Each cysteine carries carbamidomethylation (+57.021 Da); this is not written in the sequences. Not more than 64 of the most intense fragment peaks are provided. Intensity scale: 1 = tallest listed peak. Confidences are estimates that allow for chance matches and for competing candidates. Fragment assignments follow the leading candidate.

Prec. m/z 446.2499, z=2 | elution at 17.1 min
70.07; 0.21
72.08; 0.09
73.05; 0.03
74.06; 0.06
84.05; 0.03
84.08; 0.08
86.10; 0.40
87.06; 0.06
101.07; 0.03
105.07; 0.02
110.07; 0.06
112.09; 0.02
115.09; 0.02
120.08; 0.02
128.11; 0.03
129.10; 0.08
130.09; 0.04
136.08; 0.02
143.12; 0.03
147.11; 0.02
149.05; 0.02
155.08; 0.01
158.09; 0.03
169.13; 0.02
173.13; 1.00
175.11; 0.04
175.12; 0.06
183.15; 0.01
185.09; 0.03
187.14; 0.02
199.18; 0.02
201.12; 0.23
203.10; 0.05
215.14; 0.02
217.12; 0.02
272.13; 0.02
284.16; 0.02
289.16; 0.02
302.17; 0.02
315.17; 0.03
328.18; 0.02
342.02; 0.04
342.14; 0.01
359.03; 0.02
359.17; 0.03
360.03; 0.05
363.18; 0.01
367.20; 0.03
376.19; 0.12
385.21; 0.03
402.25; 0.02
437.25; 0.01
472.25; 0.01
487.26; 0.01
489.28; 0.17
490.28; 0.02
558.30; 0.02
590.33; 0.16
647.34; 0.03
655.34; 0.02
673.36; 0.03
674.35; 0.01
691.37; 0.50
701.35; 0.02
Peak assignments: T immonium at 74.06 | L/I immonium at 86.10 | N immonium at 87.06 | R-NH3 immonium at 112.09 | y(1)-NH3 at 158.09 | a(2) at 173.13 | y(1) at 175.12 | int(TT-H2O) at 185.09 | int(IT-CO) at 187.14 | b(2) at 201.12 | int(TT) at 203.10 | int(IT) at 215.14 | y(2)-NH3 at 272.13 | b(3)-H2O at 284.16 | y(2) at 289.16 | b(3) at 302.17 | y(3)-NH3 at 359.17 | y(3) at 376.19 | b(4)-H2O at 385.21 | p-H2O++ at 437.25 | y(4)-NH3 at 472.25 | y(4) at 489.28 | y(5) at 590.33 | y(6)-H2O at 673.36 | y(6)-NH3 at 674.35 | y(6) at 691.37
Match: SITTLSNR
Probability: 99%
Molecular formula: C36H66N12O14
Calculated monoisotopic mass: 890.4821 Da
Error: +3.5 ppm
Share of listed intensity explained: 70%

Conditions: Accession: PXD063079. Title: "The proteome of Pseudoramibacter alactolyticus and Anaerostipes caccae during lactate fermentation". Organisms in this study: Anaerostipes caccae and Pseudoramibacter alactolyticus. The sample: material: cells; time: mid-exponential phase. Protease for the digest: trypsin. Which instrument and fragmentation? Q Exactive and HCD.